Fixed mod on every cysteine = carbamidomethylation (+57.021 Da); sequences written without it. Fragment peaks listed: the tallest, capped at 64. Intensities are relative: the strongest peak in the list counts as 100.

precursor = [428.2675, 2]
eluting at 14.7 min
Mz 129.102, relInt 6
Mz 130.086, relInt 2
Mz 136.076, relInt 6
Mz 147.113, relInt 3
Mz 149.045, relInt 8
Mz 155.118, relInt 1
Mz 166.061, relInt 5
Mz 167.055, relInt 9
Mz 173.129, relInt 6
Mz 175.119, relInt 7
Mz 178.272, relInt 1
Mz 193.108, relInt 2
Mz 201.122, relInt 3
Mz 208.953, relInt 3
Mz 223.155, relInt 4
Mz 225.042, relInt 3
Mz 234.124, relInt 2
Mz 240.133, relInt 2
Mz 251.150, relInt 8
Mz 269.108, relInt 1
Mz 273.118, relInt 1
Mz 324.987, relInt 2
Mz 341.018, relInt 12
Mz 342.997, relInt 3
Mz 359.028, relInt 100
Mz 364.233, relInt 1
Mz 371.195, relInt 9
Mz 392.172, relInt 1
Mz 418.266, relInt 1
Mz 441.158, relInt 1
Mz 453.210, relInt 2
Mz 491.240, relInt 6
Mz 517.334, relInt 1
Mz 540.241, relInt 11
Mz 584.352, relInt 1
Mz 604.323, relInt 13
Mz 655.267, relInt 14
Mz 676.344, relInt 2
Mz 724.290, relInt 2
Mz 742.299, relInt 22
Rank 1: [Gln->pyro-Glu]-QKVVVTAK, 0.90
Mods: cyclisation to pyroglutamate on the N-terminus
Chemical formula: C39H70N10O11
Monoisotopic mass: 854.5226 Da
Cleavages seen: 4 of 7
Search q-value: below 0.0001
Observed mass: 854.520 Da
Residues whose order the peaks leave open: Q1-K2, V5-A7
Fragment ions:
Mz 129.102, relInt 6, id y1-H2O
Mz 130.086, relInt 2, id y1-NH3
Mz 136.076, relInt 6, id unknown
Mz 147.113, relInt 3, id y1
Mz 149.045, relInt 8, id unknown
Mz 155.118, relInt 1, id unknown
Mz 166.061, relInt 5, id unknown
Mz 167.055, relInt 9, id unknown
Mz 173.129, relInt 6, id unknown
Mz 175.119, relInt 7, id unknown
Mz 178.272, relInt 1, id unknown
Mz 193.108, relInt 2, id unknown
Mz 201.122, relInt 3, id y2-NH3
Mz 208.953, relInt 3, id unknown
Mz 223.155, relInt 4, id unknown
Mz 225.042, relInt 3, id unknown
Mz 234.124, relInt 2, id unknown
Mz 240.133, relInt 2, id b2
Mz 251.150, relInt 8, id unknown
Mz 269.108, relInt 1, id unknown
Mz 273.118, relInt 1, id unknown
Mz 324.987, relInt 2, id unknown
Mz 341.018, relInt 12, id unknown
Mz 342.997, relInt 3, id unknown
Mz 359.028, relInt 100, id unknown
Mz 364.233, relInt 1, id y7-NH3^2
Mz 371.195, relInt 9, id unknown
Mz 392.172, relInt 1, id unknown
Mz 418.266, relInt 1, id y4
Mz 441.158, relInt 1, id unknown
Mz 453.210, relInt 2, id unknown
Mz 491.240, relInt 6, id unknown
Mz 517.334, relInt 1, id y5
Mz 540.241, relInt 11, id unknown
Mz 584.352, relInt 1, id unknown
Mz 604.323, relInt 13, id unknown
Mz 655.267, relInt 14, id unknown
Mz 676.344, relInt 2, id unknown
Mz 724.290, relInt 2, id unknown
Mz 742.299, relInt 22, id unknown

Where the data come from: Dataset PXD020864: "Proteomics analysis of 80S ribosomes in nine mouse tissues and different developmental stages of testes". The analysed material came from Mus musculus. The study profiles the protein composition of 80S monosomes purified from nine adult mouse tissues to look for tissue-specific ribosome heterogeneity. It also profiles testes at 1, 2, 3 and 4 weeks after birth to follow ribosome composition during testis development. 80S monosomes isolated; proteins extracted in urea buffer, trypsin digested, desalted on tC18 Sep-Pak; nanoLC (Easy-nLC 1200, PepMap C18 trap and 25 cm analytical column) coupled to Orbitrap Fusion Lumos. The sample: material: kidney; time: adult; extract: 80S ribosome (monosome) proteins. Proteins were subjected to digestion with trypsin. The mass spectrometer used was Orbitrap Fusion Lumos, with HCD as the fragmentation method.